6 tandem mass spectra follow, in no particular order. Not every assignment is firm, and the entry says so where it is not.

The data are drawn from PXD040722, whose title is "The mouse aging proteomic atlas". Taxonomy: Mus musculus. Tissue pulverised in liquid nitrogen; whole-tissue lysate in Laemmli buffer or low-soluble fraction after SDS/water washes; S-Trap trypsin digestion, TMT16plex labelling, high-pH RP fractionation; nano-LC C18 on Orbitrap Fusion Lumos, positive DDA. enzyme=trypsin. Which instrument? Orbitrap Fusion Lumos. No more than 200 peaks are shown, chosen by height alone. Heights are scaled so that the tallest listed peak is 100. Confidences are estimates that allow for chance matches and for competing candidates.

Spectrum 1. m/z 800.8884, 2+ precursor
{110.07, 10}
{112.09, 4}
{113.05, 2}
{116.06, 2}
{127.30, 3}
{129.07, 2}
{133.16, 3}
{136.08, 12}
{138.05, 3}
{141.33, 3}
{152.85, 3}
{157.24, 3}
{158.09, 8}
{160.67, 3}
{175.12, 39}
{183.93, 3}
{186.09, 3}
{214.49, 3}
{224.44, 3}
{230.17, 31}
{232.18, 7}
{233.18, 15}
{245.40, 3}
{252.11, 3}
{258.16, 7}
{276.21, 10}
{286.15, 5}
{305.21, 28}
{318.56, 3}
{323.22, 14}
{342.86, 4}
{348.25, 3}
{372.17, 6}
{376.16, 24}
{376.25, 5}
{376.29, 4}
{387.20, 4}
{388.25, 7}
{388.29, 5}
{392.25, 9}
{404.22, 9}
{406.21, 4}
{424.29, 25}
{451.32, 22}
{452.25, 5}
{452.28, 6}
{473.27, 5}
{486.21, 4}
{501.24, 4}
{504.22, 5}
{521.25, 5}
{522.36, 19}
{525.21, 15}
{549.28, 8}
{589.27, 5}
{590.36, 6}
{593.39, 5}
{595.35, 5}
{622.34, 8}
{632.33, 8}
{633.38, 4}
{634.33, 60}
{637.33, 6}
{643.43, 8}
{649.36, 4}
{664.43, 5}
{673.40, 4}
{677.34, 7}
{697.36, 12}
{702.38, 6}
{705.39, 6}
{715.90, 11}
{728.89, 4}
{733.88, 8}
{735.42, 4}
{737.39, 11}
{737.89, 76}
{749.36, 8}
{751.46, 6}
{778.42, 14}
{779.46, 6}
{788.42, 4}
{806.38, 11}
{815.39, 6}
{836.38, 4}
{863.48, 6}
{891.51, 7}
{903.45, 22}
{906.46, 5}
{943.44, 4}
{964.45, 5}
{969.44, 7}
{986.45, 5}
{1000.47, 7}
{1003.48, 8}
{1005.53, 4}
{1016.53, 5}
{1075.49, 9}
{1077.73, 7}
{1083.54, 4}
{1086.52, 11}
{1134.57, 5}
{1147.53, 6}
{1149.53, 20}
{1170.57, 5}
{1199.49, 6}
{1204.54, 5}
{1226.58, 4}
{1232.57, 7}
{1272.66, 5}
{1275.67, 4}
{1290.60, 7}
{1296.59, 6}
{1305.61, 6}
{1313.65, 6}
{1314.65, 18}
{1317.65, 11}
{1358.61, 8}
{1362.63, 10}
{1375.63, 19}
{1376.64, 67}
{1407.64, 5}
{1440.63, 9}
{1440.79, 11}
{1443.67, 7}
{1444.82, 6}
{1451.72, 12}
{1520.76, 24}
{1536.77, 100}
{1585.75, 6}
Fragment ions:
175.12: y1
521.25: y3
634.33: y4
749.36: y5
836.38: y6
964.45: y7
1149.53: y9
452.25: b1
637.33: b3
158.09: y1-NH3
376.16: y2-NH3
504.22: y3-NH3
1075.49: y8-NH3
788.42: b5-CH4SO
903.45: b6-CH4SO
1016.53: b7-CH4SO
112.09: imm(R-NH3)
305.21: whole tag
Assignment: [+304.2071]-M[+15.9949]GQQSDIQW[+31.9898]R [good]

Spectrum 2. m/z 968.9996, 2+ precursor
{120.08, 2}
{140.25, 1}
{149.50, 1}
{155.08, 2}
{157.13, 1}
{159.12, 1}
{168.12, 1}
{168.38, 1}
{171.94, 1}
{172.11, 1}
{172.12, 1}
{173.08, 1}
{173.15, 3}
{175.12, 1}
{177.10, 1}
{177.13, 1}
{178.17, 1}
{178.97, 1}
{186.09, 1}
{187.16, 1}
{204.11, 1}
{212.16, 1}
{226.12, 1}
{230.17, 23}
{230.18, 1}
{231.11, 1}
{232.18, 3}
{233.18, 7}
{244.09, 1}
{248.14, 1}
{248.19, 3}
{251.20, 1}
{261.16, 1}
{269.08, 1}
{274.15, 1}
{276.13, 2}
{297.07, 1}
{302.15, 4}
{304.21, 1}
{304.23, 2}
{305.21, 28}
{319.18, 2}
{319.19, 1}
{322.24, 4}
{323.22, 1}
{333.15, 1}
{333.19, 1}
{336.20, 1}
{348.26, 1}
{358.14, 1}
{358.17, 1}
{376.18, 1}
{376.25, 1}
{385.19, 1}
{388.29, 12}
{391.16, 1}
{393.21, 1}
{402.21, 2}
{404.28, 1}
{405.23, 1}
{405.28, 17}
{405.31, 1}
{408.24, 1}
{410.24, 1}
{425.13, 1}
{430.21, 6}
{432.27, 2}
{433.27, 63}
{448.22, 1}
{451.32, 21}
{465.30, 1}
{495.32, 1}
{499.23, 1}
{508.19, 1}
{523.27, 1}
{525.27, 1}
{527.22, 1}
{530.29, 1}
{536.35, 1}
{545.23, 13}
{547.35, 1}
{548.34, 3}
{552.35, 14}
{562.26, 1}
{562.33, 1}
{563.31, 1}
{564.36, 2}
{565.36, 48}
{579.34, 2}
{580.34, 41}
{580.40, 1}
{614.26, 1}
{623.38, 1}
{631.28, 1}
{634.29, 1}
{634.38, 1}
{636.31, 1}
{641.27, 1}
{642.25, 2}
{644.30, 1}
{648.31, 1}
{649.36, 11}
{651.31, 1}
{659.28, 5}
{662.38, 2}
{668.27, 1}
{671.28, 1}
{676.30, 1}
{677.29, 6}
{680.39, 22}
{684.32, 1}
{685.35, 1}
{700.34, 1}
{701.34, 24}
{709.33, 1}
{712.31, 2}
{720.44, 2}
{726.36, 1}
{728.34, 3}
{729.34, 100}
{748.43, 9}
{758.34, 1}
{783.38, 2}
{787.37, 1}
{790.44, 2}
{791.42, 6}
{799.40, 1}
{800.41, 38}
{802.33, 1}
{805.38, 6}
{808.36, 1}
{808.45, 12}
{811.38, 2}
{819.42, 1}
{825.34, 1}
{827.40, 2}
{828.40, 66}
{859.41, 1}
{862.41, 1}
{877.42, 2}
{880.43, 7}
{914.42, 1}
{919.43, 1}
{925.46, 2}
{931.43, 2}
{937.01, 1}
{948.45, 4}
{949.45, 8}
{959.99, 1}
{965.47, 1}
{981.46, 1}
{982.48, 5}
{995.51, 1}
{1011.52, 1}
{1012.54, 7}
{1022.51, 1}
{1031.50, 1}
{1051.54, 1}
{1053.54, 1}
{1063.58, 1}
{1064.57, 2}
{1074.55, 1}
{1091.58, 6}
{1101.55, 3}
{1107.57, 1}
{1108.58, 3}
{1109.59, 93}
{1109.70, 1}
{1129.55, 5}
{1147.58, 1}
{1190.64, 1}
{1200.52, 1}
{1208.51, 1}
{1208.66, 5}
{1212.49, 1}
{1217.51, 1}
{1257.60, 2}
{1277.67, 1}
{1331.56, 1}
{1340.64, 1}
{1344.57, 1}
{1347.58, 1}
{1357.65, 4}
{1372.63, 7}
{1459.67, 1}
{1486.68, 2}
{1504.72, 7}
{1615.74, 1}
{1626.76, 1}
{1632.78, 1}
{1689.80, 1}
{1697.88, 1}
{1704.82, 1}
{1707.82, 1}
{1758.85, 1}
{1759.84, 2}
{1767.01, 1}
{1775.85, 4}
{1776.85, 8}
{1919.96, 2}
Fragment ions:
451.32: y1
565.36: y2
680.39: y3
808.45: y4
1012.54: y6
1109.59: y7
1208.66: y8
1357.65: y9
1504.72: y10
433.27: b1
580.34: b2
729.34: b3
828.40: b4
925.46: b5
982.48: b6
1129.55: b7
1257.60: b8
1372.63: b9
1486.68: b10
547.35: y2-H2O
548.34: y2-NH3
662.38: y3-H2O
790.44: y4-H2O
791.42: y4-NH3
995.51: y6-NH3
562.33: b2-H2O
563.31: b2-NH3
712.31: b3-NH3
811.38: b4-NH3
405.28: a1
552.35: a2
701.34: a3
800.41: a4
1101.55: a7
959.99: precursor-H2O++
155.08: PG internal
244.09: QN[+0.9840] internal
248.14: FQ-CO internal
269.08: FC[+45.9877]-CO internal
276.13: FQ internal
297.07: FC[+45.9877] internal
302.15: PGF internal
333.15: GFQ internal
358.14: QN[+0.9840]N internal
391.16: FQN[+0.9840] internal
430.21: PGFQ internal
545.23: PGFQN[+0.9840] internal
659.28: PGFQN[+0.9840]N internal
120.08: imm(F)
305.21: whole tag
Assignment: [+304.2071]-QFC[+45.9877]VPGFQN[+0.9840]NK[+304.2071] [good]

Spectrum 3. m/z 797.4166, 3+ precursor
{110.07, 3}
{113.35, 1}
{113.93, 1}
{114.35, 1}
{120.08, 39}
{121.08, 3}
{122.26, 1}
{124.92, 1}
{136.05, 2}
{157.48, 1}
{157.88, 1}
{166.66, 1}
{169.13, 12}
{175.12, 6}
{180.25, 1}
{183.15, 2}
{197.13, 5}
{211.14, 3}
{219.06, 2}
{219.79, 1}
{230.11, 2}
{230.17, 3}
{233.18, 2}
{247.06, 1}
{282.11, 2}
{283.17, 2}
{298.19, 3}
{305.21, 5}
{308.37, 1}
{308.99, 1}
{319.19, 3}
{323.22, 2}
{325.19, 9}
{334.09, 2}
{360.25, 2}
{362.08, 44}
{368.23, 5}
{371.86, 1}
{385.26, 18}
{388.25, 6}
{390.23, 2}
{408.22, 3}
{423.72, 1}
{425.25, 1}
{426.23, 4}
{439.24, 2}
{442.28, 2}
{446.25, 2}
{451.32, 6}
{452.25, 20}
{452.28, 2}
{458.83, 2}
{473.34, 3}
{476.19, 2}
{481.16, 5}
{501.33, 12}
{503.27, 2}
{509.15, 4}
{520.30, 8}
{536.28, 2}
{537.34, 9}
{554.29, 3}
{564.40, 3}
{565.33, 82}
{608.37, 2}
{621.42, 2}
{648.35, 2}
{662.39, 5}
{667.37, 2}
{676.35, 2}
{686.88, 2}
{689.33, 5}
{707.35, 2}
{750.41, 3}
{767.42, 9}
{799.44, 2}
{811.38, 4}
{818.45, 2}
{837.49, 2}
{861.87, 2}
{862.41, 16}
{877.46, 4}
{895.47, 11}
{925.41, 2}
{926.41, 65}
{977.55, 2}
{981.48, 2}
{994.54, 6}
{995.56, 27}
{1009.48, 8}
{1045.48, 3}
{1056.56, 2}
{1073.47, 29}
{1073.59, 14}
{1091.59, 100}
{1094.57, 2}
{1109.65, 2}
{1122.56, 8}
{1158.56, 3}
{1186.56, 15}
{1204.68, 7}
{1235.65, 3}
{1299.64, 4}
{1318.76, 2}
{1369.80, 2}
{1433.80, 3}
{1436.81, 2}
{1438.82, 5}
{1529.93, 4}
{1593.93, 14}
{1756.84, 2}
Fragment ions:
175.12: y1
385.26: y3
767.42: y6
895.47: y7
994.54: y8
1091.59: y9
1204.68: y10
452.25: b1
565.33: b2
662.39: b3
811.38: b4
926.41: b5
1073.47: b6
1186.56: b7
1299.64: b8
368.23: y3-NH3
520.30: y4-H2O
877.46: y7-H2O
439.24: y7-H2O++
1073.59: y9-H2O
501.33: b2-CH4SO
862.41: b5-CH4SO
1009.48: b6-CH4SO
1122.56: b7-CH4SO
1235.65: b8-CH4SO
537.34: a2
1045.48: a6
1158.56: a7
169.13: PV-CO internal
183.15: IP-CO internal
197.13: PV internal
211.14: IP internal
219.06: PC[+45.9877]-CO internal
230.11: QT internal
247.06: PC[+45.9877] internal
325.19: PVQ internal
362.08: PC[+45.9877]D internal
426.23: PVQT internal
509.15: PC[+45.9877]DF internal
554.29: PVQTQ internal
110.07: imm(H)
120.08: imm(F)
305.21: whole tag
121.08: imm(F) 13C
Assignment: [+304.2071]-M[+15.9949]IPC[+45.9877]DFLIPVQTQH[+15.9949]PIR [tentative]

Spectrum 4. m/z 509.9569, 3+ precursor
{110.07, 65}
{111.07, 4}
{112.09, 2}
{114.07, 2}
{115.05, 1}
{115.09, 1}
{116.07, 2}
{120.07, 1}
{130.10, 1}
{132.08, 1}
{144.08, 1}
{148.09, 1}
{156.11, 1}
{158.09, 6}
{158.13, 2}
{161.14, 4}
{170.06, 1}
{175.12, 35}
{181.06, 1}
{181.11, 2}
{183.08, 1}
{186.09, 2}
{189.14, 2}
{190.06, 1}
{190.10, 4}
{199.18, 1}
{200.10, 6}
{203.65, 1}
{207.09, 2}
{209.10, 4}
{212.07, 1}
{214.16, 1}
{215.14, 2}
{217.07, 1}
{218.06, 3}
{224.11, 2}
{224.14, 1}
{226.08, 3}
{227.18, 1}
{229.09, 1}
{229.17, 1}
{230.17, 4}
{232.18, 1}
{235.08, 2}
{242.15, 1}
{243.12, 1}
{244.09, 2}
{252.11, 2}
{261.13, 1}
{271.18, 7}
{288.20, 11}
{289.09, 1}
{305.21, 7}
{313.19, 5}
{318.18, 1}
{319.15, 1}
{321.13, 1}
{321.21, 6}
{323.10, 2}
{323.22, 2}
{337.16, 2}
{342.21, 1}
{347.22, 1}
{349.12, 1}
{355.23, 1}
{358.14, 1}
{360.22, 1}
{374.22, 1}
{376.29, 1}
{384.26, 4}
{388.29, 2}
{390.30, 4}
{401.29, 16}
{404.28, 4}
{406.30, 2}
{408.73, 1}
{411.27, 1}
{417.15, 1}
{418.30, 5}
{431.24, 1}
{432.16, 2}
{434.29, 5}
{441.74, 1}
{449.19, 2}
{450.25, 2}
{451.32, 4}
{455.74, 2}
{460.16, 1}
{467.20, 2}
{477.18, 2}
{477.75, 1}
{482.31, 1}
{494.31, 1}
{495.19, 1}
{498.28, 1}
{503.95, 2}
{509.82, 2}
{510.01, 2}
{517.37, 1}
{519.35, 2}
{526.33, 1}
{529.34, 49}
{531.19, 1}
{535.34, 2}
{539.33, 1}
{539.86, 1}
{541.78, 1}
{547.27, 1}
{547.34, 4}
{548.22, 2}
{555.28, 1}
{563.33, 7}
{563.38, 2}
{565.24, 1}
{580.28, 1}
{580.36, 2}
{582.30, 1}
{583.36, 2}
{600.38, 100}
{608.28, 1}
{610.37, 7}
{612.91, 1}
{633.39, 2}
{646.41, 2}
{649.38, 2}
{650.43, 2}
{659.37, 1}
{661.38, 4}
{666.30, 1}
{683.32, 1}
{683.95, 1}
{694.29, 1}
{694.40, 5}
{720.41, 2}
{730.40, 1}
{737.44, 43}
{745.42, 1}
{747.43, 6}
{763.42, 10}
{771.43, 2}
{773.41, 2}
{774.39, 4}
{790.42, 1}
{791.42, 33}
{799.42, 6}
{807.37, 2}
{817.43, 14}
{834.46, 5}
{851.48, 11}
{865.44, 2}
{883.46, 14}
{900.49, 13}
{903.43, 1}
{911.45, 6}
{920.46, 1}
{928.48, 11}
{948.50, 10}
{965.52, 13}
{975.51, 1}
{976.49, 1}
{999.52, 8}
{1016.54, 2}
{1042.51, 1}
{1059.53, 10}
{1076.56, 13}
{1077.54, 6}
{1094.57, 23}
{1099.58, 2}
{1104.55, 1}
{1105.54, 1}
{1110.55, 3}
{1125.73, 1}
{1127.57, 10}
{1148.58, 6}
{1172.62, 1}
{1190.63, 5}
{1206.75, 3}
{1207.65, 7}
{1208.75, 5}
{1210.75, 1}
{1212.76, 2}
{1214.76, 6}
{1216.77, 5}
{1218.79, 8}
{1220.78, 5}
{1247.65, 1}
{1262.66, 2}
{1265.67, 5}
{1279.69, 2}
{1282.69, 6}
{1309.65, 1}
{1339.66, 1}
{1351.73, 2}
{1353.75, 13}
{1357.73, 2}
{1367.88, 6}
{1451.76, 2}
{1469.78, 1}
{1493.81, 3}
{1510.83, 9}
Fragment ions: none
Assignment: no reliable match

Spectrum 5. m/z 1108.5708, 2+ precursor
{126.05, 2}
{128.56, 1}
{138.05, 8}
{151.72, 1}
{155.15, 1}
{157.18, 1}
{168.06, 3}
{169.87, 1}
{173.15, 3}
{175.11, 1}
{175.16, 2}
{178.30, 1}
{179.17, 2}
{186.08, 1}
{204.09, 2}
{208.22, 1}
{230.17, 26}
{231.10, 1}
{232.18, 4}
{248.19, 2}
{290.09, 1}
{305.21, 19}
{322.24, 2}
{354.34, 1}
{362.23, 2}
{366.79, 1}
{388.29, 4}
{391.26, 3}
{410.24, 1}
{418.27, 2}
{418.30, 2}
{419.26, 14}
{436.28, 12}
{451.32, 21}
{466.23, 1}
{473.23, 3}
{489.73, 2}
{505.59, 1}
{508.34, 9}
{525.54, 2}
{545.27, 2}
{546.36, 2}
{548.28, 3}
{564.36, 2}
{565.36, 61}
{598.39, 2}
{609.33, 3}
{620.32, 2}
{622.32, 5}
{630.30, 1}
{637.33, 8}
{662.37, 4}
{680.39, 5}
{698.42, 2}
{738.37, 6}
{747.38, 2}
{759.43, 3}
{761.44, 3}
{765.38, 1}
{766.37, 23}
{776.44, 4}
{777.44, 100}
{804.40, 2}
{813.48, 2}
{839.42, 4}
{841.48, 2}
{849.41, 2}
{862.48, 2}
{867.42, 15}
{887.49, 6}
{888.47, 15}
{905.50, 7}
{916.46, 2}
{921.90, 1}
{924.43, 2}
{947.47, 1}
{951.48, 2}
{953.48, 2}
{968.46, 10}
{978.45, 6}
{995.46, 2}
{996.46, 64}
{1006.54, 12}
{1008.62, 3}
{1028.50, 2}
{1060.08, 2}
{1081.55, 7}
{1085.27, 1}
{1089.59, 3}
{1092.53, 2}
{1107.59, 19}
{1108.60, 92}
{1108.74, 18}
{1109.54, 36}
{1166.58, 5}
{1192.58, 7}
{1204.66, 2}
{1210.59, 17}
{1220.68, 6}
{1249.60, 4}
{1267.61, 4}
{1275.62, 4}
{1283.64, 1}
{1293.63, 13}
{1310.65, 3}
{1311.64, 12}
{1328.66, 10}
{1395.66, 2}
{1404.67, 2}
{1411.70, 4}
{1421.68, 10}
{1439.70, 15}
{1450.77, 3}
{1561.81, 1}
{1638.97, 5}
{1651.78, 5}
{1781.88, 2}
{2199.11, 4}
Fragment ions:
451.32: y1
508.34: y2
565.36: y3
680.39: y4
777.44: y5
905.50: y6
1006.54: y7
1220.68: y9
1450.77: y11
419.26: b1
637.33: b2
766.37: b3
867.42: b4
996.46: b5
1210.59: b7
1311.64: b8
1439.70: b9
1651.78: b11
759.43: y5-H2O
887.49: y6-H2O
888.47: y6-NH3
1089.59: y8-H2O
1561.81: y12-H2O
849.41: b4-H2O
978.45: b5-H2O
1192.58: b7-H2O
1293.63: b8-H2O
1421.68: b9-H2O
391.26: a1
609.33: a2
738.37: a3
839.42: a4
968.46: a5
1283.64: a8
1411.70: a9
231.10: ET internal
305.21: whole tag
Assignment: [+304.2071]-NW[+31.9898]ETEITTQPDGGK[+304.2071] [good]

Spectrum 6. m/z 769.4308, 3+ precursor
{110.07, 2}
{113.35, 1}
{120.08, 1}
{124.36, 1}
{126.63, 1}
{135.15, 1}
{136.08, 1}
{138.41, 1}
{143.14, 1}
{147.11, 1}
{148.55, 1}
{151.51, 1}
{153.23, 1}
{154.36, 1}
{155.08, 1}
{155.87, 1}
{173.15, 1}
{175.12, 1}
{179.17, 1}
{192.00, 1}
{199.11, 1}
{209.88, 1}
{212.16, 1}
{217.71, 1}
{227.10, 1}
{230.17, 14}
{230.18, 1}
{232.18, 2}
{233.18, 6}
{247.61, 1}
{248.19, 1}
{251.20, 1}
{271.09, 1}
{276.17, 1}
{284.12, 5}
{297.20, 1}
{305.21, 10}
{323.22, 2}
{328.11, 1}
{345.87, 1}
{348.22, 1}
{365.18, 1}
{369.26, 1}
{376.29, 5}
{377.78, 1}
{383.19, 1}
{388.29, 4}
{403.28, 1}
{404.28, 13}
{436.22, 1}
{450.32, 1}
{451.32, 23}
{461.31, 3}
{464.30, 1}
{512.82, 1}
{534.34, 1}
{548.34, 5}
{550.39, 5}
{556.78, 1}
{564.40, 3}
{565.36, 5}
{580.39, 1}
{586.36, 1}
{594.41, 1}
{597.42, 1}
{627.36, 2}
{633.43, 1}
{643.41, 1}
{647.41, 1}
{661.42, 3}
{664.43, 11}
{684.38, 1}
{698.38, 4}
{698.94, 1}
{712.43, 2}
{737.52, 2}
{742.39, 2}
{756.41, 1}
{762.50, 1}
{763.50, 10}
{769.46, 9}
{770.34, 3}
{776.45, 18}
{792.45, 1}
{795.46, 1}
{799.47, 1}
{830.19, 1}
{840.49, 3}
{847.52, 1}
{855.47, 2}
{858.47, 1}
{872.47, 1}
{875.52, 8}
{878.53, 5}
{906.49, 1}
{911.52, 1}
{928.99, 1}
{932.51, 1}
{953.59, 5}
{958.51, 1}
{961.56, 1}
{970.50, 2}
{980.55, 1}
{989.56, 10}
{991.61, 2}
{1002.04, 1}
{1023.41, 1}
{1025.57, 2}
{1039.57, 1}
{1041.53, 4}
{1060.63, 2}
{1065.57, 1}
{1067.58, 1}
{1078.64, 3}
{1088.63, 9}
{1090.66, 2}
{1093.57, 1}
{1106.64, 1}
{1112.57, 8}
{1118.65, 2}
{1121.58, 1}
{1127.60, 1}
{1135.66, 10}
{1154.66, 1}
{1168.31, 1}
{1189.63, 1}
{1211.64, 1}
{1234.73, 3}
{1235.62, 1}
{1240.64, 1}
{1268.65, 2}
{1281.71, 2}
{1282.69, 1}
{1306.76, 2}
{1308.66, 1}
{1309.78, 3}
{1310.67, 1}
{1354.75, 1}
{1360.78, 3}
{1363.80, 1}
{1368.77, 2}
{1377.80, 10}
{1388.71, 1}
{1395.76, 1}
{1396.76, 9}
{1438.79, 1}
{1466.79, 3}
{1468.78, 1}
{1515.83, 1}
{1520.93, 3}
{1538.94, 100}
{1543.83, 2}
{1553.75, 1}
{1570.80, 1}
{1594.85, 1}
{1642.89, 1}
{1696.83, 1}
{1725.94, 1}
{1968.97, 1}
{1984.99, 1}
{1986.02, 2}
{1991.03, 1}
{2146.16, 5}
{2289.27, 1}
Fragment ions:
451.32: y1
565.36: y2
712.43: y3
840.49: y5
1025.57: y7
737.52: b1
369.26: b1++
1118.65: b3
1281.71: b4
1395.76: b5
698.38: b5++
1466.79: b6
1594.85: b8
548.34: y2-NH3
1090.66: a3
1438.79: a6
120.08: imm(F)
136.08: imm(Y)
305.21: whole tag
135.15: reporter
Assignment: [+304.2071]-K[+304.2071]W[+31.9898]YYNAAGFNK[+304.2071] [tentative]